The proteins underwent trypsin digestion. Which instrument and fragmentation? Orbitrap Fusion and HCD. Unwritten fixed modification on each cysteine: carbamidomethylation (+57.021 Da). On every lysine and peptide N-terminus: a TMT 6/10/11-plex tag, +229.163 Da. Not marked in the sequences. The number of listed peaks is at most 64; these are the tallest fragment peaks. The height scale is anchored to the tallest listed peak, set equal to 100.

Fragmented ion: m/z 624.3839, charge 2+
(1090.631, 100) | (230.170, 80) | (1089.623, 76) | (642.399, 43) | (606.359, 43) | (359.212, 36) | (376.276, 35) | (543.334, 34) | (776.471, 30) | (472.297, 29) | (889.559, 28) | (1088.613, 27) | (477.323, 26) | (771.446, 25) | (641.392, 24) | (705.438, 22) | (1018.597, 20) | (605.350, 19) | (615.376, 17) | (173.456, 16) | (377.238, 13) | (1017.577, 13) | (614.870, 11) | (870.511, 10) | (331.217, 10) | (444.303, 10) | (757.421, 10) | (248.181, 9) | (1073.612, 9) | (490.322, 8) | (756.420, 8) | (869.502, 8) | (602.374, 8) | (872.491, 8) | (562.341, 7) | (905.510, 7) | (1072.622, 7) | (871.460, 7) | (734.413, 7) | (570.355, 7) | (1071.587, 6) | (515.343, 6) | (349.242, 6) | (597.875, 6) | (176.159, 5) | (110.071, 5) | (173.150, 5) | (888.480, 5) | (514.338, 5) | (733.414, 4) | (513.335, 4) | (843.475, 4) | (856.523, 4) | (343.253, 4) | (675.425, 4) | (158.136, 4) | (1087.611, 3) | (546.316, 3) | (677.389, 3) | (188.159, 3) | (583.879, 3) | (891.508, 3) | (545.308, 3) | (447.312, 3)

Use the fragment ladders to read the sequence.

Precursor at m/z 624.3839 and 2+, hence neutral mass 1246.753 Da.

For the y series, read from the C-terminus and start from water plus a proton (19.018):
y1 376.276: +357.258 = K(+229.16)
y2 477.323: +101.047 = T
y3 606.359: +129.036 = E
y4 705.438: +99.079 = V
y5 776.471: +71.033 = A
y6 889.559: +113.088 = L/I
Last y ion to whole peptide (MH+): 358.20 = E with the terminal +229.16

From the N-terminus, the b series, with one proton (1.007) as its origin:
b1 359.212: +358.205 = E with the terminal +229.16
b2 472.297: +113.085 = L/I
b3 543.334: +71.037 = A
b4 642.399: +99.065 = V
b5 771.446: +129.047 = E
b6 872.491: +101.045 = T
Subtract the last b ion from the whole peptide (MH+, less water): 357.26 = K(+229.16)

Peptide: ELAVETK | calculated mass: 1246.754 Da. The ladders do not distinguish L from I.

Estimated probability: 99%
Marked peaks:
230.170	cleaved tag
642.399	b4
606.359	y3
359.212	b1
376.276	y1
543.334	b3
776.471	y5
472.297	b2
889.559	y6
477.323	y2
771.446	b5
705.438	y4
615.376	precursor-H2O^2
331.217	a1
444.303	a2
872.491	b6
515.343	a3